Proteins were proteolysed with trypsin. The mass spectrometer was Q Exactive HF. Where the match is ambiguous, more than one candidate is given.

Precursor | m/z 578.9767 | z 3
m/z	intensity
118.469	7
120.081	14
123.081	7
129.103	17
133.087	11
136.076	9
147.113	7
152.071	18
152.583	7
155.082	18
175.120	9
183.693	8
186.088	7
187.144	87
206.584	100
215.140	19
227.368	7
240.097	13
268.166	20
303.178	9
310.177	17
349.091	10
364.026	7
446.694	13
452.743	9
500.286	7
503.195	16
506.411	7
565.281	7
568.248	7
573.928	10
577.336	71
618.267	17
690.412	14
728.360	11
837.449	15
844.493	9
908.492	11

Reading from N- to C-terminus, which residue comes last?
Lysine [K].

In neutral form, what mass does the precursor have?
It is 1733.908 Da, since (m/z − 1.00728) × 3 gives that value.

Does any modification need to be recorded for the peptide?
Yes (oxidation on M10).

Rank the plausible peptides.
TLEQAANVAM[+15.9949]LPGIYK
Estimated probability: 99%

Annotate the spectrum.
129.103 is y(1)-H2O, 136.076 is imm(Y), 147.113 is y(1), 187.144 is a(2), 215.140 is b(2), 268.166 is LPG internal, 310.177 is y(2), 577.336 is y(5), 728.360 is b(7), 837.449 is y(7), 844.493 is y(8)-CH4SO, 908.492 is y(8)